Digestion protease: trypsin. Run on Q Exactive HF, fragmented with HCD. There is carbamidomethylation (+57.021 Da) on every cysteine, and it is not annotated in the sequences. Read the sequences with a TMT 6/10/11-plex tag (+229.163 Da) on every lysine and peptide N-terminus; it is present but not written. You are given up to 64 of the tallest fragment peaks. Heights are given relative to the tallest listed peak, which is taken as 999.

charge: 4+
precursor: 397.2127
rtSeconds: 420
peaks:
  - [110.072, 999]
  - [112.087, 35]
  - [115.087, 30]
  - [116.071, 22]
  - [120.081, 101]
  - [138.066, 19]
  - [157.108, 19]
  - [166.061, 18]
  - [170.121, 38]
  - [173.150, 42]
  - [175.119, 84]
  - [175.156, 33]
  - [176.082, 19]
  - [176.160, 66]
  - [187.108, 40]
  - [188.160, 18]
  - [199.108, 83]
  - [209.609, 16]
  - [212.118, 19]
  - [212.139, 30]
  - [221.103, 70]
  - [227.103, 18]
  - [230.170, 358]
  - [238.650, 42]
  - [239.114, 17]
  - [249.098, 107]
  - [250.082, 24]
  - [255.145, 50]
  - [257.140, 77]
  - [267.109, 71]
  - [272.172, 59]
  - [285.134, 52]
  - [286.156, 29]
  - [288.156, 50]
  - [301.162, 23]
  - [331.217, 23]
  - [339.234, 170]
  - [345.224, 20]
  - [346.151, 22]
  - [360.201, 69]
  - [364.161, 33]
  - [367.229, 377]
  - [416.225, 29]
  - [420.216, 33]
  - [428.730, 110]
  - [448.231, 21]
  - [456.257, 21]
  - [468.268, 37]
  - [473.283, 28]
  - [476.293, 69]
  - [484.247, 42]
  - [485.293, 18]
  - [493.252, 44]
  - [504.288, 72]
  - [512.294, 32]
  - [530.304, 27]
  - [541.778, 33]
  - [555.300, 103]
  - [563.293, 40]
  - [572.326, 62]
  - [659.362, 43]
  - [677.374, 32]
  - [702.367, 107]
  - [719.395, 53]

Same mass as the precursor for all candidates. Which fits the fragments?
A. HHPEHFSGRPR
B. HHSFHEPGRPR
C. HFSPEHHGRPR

Option: A; peptide: HHPEHFSGRPR. A count of matched b and y ions gives 12 for A, 6 for B and 5 for C.

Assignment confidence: 0.99
Peak annotations: 175.119 (y1 +R), 272.172 (y2 +P), 485.293 (y4 +GR), 572.326 (y5 +S), 719.395 (y6 +F), 360.201 (y6++), 428.730 (y7++ +H), 286.156 (y7+++), 493.252 (y8++ +E), 541.778 (y9++ +P), 367.229 (b1 +H), 504.288 (b2 +H), 157.108 (y1-H2O), 255.145 (y2-NH3), 468.268 (y4-NH3), 555.300 (y5-NH3), 702.367 (y6-NH3), 420.216 (y7-NH3++), 484.247 (y8-H2O++), 339.234 (a1), 476.293 (a2), 199.108 (internal PE-CO), 227.103 (internal PE), 239.114 (internal EH-CO), 249.098 (internal EH-H2O), 257.140 (internal HF-CO), 267.109 (internal EH), 285.134 (internal HF), 301.162 (internal SGR), 346.151 (internal HPE-H2O), 364.161 (internal HPE), 448.231 (internal FSGR), 110.072 (imm(H)), 112.087 (imm(R-NH3)), 120.081 (imm(F)), 230.170 (tag ion)